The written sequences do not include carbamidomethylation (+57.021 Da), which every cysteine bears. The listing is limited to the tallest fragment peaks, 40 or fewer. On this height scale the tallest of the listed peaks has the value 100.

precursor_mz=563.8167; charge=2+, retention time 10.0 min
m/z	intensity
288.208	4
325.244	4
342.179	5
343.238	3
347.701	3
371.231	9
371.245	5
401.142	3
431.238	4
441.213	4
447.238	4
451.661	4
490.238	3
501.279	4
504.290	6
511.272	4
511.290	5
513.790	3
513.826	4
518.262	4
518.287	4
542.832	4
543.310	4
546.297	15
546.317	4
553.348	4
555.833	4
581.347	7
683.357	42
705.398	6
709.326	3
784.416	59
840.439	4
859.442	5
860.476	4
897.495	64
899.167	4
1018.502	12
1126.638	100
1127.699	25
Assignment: TKLTHEELR (prob. 0.99)
Elemental formula: C48H83N15O16
Calculated mass: 1125.6142 Da
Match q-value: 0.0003
Precursor neutral mass: 1125.619 Da
Peak assignments: 288.21 is y2 +LR; 546.30 is y4 +EE; 683.36 is y5 +H; 342.18 is y5(2+); 784.42 is y6 +T; 897.50 is y7 +L; 343.24 is b3 +TKL; 581.35 is b5 +TH; 504.29 is y8-H2O(2+); 1126.64 is precursor

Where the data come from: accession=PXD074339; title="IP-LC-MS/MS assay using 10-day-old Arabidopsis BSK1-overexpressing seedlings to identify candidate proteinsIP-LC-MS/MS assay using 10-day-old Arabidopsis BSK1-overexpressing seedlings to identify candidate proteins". The sample was sourced from Arabidopsis thaliana. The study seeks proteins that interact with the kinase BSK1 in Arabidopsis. Digestion: trypsin. Note that the data were acquired on timsTOF Pro with CID fragmentation.